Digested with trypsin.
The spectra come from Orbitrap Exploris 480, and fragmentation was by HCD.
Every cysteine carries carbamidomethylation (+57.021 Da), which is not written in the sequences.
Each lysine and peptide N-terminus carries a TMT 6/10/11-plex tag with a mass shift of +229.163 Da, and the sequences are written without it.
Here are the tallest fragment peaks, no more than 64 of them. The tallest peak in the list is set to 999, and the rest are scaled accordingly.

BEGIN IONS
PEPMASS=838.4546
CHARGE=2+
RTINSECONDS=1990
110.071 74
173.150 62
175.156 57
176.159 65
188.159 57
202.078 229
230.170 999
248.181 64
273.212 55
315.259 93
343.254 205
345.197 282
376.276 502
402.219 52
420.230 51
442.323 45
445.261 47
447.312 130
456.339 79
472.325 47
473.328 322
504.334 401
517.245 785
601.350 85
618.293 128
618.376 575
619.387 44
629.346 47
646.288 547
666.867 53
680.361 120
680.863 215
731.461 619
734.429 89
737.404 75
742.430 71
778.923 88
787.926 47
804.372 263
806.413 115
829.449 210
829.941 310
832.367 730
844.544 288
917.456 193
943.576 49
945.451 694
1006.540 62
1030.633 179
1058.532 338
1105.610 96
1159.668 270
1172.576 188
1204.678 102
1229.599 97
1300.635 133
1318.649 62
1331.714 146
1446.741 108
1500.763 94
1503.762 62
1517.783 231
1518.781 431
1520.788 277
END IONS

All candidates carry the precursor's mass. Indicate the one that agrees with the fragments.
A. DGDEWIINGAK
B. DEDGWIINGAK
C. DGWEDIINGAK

Candidate A: DGDEWIINGAK. How many b and y ions match? 19 for A, 16 for B and 15 for C.

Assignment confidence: 0.99
Explained peaks: intact tag at 230.170, b1 at 345.197, y1 at 376.276, b2 at 402.219, y2 at 447.312, y3 at 504.334, b3 at 517.245, y4-NH3 at 601.350, a4 at 618.293, y4 at 618.376, b4 at 646.288, y5 at 731.461, a5 at 804.372, p-H2O^2 at 829.449, p-NH3^2 at 829.941, b5 at 832.367, y6 at 844.544, a6 at 917.456, b6 at 945.451, y7 at 1030.633, b7 at 1058.532, y8 at 1159.668, b8 at 1172.576, b9 at 1229.599, b10 at 1300.635, y10 at 1331.714